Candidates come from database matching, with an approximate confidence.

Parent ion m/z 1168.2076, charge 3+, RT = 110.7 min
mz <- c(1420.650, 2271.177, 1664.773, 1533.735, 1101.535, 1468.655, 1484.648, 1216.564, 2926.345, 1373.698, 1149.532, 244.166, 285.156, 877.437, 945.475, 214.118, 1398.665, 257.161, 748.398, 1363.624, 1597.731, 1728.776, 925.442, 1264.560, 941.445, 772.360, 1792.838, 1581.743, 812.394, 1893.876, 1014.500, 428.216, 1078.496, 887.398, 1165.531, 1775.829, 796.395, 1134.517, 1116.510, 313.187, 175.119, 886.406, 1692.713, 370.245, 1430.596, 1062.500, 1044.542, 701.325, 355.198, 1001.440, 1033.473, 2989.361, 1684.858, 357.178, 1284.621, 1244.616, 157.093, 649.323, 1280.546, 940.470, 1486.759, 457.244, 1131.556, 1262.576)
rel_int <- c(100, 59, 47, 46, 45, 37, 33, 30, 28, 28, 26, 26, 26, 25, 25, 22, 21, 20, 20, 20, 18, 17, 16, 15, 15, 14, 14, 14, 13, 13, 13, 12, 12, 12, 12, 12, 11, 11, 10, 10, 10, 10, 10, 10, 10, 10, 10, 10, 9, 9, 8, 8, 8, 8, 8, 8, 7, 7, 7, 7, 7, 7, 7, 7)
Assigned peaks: 175.119 [y1] | 796.395 [y6] | 925.442 [y7] | 1062.500 [y8] | 1149.532 [y9] | 1264.560 [y10] | 1468.655 [y12] | 1581.743 [y13] | 1728.776 [y14] | 214.118 [b3] | 285.156 [b4] | 940.470 [b10] | 1284.621 [b13] | 1398.665 [b14] | 1664.773 [y14-CH4SO] | 1792.838 [y15-CH4SO] | 1893.876 [y16-CH4SO] | 2926.345 [y25-CH4SO] | 257.161 [a4] | 313.187 [PSK internal] | 357.178 [GAID internal] | 428.216 [DPSK internal] | 701.325 [PSKDWS internal]
Leading candidate: GVGAIDPSKDWSANFTQM(ox)LGFDSHEFTELMR
Estimated probability: 0.85
Close rivals: GVGAIDPSKDWSANFTQMLGFDSHEFTELM(ox)R 0.15
Too few site-determining ions to place the modification firmly.
Modified residues: oxidation on M18
Chemical formula: C154H228N40O50S2
Calculated mass: 3501.5969 Da
Error: +1.1 ppm
Backbone bonds with an ion: 14 of 30
Protein: Citrate synthase (g.23397, A0A1B6FW63)
Position in protein: 228-258
Stretches of unproven order: G1-G3, I5-D10, W11-A13, F15-Q17, G20-F21, F26-M30

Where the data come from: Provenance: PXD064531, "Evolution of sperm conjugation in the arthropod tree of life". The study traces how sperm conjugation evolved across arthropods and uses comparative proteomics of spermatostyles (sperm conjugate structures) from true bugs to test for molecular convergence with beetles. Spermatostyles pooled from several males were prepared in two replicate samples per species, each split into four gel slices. Sample conditions: organism: Cuerna striata; material: spermatostyles (pooled from several males); extract: SDS-PAGE gel slice, in-gel tryptic digest; fraction: gel slice 3. Protein digestion was performed with trypsin. Acquired on Orbitrap Fusion Lumos.